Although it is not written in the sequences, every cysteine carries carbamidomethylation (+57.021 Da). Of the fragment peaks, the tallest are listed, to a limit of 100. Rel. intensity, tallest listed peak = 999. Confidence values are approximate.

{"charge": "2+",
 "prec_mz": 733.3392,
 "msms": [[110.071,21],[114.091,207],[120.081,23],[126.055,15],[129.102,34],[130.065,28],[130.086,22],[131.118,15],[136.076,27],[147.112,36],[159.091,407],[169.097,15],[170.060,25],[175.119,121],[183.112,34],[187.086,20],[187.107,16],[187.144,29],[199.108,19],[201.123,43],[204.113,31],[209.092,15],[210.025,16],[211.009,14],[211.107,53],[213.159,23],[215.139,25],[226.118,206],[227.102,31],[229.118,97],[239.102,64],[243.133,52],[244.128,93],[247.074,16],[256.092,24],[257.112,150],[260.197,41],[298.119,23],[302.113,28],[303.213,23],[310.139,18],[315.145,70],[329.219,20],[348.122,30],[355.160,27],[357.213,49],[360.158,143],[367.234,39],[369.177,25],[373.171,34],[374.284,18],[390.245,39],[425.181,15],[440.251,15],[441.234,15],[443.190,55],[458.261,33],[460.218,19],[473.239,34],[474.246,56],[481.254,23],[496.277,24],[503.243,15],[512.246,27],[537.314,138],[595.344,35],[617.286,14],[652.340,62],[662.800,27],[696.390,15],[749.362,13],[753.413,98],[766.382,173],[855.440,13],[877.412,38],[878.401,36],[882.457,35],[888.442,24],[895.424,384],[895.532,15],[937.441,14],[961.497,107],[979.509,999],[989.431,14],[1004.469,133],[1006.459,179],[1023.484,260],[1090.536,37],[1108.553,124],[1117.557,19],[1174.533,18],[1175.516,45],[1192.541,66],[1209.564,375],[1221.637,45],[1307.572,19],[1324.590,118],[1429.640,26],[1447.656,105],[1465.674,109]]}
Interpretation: (+42.01)-VDWQENDFSKR (0.85)
Chemical formula: C64H92N18O22
Error: +0.3 ppm
Intensity explained: 48%
Cleavages seen: 10 of 10
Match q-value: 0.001
Species: Homo sapiens
What each peak is: 175.119 y_1 | 303.213 y_2 | 390.245 y_3 | 537.314 y_4 | 652.340 y_5 | 766.382 y_6 | 895.424 y_7 | 1023.484 y_8 | 512.246 y_8++ | 1209.564 y_9 | 1324.590 y_10 | 662.800 y_10++ | 257.112 b_2 | 443.190 b_3 | 749.362 y_6-NH3 | 877.412 y_7-H2O | 878.401 y_7-NH3 | 1006.459 y_8-NH3 | 503.243 y_8-H2O++ | 1192.541 y_9-NH3 | 1307.572 y_10-NH3 | 239.102 b_2-H2O | 425.181 b_3-H2O | 114.091 a_1 | 229.118 a_2 | 1465.674 precursor | 302.113 int DW | 315.145 int WQ | 120.081 imm F | 159.091 imm W

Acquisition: The biological material was derived from Homo sapiens. Cleavage enzyme: trypsin. What were the spectra measured on? Orbitrap Exploris 480. These are deconvoluted peaks, so an ion of higher charge, the precursor included, can appear at its 1+ m/z.